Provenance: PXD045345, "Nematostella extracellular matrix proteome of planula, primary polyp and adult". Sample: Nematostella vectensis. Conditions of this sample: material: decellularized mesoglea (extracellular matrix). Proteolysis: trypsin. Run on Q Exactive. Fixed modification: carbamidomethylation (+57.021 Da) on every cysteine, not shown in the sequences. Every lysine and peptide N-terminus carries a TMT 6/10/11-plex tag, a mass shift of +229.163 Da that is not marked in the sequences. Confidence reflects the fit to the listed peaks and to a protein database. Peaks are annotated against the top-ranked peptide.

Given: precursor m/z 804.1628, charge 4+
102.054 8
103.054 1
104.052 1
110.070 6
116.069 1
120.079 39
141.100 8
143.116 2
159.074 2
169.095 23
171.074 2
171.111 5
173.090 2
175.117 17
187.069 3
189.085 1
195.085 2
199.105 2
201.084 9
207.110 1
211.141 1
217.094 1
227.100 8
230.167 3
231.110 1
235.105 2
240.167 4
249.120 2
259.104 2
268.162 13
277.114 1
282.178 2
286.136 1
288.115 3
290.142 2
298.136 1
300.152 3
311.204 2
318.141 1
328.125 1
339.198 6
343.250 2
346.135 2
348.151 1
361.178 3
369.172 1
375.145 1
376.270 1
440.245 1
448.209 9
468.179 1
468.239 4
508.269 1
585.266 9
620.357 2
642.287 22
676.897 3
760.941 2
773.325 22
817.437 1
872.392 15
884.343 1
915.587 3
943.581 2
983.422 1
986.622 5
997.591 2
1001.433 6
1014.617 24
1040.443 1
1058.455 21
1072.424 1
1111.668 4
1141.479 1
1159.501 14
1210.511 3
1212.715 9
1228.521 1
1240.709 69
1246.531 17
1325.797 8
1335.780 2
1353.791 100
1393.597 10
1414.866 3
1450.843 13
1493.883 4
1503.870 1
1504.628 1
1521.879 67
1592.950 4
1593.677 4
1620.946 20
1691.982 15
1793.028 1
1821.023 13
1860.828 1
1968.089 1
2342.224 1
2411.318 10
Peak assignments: {"immonium E": 102.054, "immonium M": 104.052, "immonium H": 110.070, "immonium F": 120.079, "int. AP-CO": 141.100, "int. AV-CO": 143.116, "int. TG": 159.074, "int. AP": 169.095, "int. ST-H2O": 171.074, "int. AV": 171.111, "int. AE-CO": 173.090, "y1": 175.117, "int. GE": 187.069, "int. ST": 189.085, "int. GH": 195.085, "int. PE-CO": 199.105, "int. AE": 201.084, "int. SF-CO": 207.110, "int. LP": 211.141, "int. SF-H2O": 217.094, "int. PE": 227.100, "cleaved tag": 230.167, "int. SF": 235.105, "int. EF-CO": 249.120, "int. EF-H2O": 259.104, "int. PAV": 268.162, "int. EF": 277.114, "int. LAP": 282.178, "int. GEV": 286.136, "int. TGE": 288.115, "y2": 290.142, "int. APE": 298.136, "int. VAE": 300.152, "int. PAVA": 339.198, "b1": 343.250, "int. AEF": 348.151, "y3": 361.178, "int. STGE": 375.145, "y4": 448.209, "int. PAVAE": 468.239, "int. PELPA": 508.269, "y5": 585.266, "y6": 642.287, "y7": 773.325, "y8": 872.392, "a6": 915.587, "b6": 943.581, "y9-H2O": 983.422, "a7": 986.622, "b7-NH3": 997.591, "y9": 1001.433, "b7": 1014.617, "y10-H2O": 1040.443, "y10": 1058.455, "b8": 1111.668, "y11": 1159.501, "a9": 1212.715, "y12-H2O": 1228.521, "b9": 1240.709, "y12": 1246.531, "a10": 1325.797, "b10-H2O": 1335.780, "b10": 1353.791, "y13": 1393.597, "b11": 1450.843, "a12": 1493.883, "b12-H2O": 1503.870, "y14-H2O": 1504.628, "b12": 1521.879, "a13": 1592.950, "y15": 1593.677, "b13": 1620.946, "b14": 1691.982, "a15": 1793.028, "b15": 1821.023, "y18": 1860.828, "b16": 1968.089, "b20": 2342.224}
Best match: LRPSFLAPELPAVAEFSTGEVMGHSADR
Match confidence: 0.99
Other contenders: none in contention
Mods: only the fixed ones
Theoretical neutral mass: 3212.6491 Da
Error: -8.4 ppm
Explained intensity: 94%
Backbone bonds with an ion: 23 of 27
Organism: Nematostella vectensis